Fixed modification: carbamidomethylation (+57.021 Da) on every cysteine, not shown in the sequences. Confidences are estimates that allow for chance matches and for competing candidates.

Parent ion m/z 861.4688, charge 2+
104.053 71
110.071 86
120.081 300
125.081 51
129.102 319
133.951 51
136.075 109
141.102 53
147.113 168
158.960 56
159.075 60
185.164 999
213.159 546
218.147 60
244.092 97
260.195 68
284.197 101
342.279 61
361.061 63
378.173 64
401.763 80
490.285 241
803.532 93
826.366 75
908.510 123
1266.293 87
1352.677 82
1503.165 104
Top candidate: VIASSDQLGTFITEIK [good, 90%]
Modifications: none
Theoretical neutral mass: 1720.9247 Da
Intensity explained: 71%
Cleavages seen: 6 of 15
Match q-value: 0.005
Order not fixed by the main ion series: V1-I2, S4-L8, G9-I12, T13-E14
Peak identities: [(185.164, "a2"), (213.159, "b2"), (129.102, "y1-H2O"), (120.081, "imm(F)"), (490.285, "y4"), (147.113, "y1"), (908.510, "y8"), (284.197, "b3"), (244.092, "internal DQ"), (260.195, "y2"), (159.075, "internal AS")]

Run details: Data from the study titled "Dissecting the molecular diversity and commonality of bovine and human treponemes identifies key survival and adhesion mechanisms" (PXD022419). Experimental condition: material: cell pellet. The digesting enzyme was trypsin. Data acquired on Q Exactive.